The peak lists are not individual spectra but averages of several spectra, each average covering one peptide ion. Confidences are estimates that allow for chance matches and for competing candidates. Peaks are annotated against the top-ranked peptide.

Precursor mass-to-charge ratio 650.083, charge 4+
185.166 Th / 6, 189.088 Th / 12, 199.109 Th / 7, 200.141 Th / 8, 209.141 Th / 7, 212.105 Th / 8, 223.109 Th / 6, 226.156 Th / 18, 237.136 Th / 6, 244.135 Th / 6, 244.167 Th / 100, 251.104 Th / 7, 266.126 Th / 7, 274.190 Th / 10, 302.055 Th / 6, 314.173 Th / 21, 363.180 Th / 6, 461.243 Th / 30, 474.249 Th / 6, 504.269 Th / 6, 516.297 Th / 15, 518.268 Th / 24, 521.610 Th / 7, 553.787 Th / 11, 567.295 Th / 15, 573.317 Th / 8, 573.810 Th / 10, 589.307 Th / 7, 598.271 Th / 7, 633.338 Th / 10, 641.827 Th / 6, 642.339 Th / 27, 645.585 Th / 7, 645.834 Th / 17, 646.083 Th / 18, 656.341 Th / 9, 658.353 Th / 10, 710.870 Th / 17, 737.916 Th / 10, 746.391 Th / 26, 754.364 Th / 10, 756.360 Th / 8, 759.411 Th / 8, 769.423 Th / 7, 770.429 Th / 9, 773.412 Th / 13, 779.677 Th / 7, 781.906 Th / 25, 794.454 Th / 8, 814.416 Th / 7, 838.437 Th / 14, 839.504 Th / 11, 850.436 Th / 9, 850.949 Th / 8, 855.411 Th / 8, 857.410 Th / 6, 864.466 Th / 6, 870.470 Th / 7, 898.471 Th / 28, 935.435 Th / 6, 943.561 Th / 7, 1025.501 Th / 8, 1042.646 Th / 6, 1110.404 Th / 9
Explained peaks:
m/z 516.297: y9^2+
m/z 573.810: y10^2+ +D
m/z 642.339: y11^2+ +H
m/z 710.870: y12^2+ +H
m/z 474.249: y12^3+
m/z 746.391: y13^2+ +A
m/z 781.906: y14^2+ +A
m/z 521.610: y14^3+
m/z 850.436: y15^2+ +H
m/z 567.295: y15^3+
m/z 814.416: y21^3+
m/z 656.341: b5
m/z 769.423: b6 +L
m/z 898.471: b7 +E
m/z 518.268: b8^2+ +H
m/z 553.787: b9^2+ +A
m/z 589.307: b10^2+ +A
m/z 935.435: b16^2+
m/z 633.338: y11-H2O^2+
m/z 870.470: a7
m/z 645.585: parent-H2O^4+
m/z 645.834: parent-NH3^4+
m/z 646.083: parent-NH3^4+ isotope
m/z 850.949: y15^2+ isotope
Interpretation: RLEEQLEHAAHHDAMTGLLNRR - 99%
Formula: C108H177N39O34S
Calculated monoisotopic mass: 2596.3041 Da
Matched intensity: 41%
Protein: Diguanylate cyclase DgcM (dgcM, P77302)
Protein's organism: Escherichia coli
Order not fixed by the main ion series: L2-Q5, A14-T16, G17-R22

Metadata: Taxon: Escherichia coli. For these spectra the fragmentation method was HCD.